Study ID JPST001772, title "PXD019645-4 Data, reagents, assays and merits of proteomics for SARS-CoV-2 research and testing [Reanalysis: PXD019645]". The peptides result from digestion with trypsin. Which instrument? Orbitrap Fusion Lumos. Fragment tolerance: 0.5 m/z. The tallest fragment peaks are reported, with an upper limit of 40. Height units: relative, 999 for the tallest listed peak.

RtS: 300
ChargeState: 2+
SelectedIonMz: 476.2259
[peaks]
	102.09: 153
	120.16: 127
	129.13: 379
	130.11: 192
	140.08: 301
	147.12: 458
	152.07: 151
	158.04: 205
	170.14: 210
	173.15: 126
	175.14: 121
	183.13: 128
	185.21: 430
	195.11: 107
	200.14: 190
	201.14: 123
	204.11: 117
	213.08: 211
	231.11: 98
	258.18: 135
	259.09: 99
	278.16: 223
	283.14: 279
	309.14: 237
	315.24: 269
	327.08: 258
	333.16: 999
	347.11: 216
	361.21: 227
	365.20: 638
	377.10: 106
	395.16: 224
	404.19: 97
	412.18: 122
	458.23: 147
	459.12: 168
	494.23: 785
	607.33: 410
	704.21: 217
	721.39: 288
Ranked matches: {"ETNIESMK": "99%"}
PTMs: none | Monoisotopic mass: 950.4379 Da | Backbone bonds with an ion: 6 of 7 | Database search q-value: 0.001 | Residues the ladder does not order: E1-T2
Labelled peaks: 147.12 is y1, 278.16 is y2, 365.20 is y3, 494.23 is y4, 607.33 is y5, 721.39 is y6, 361.21 is y6^2, 231.11 is b2, 458.23 is b4, 129.13 is y1-H2O, 213.08 is b2-H2O, 327.08 is b3-H2O, 102.09 is a1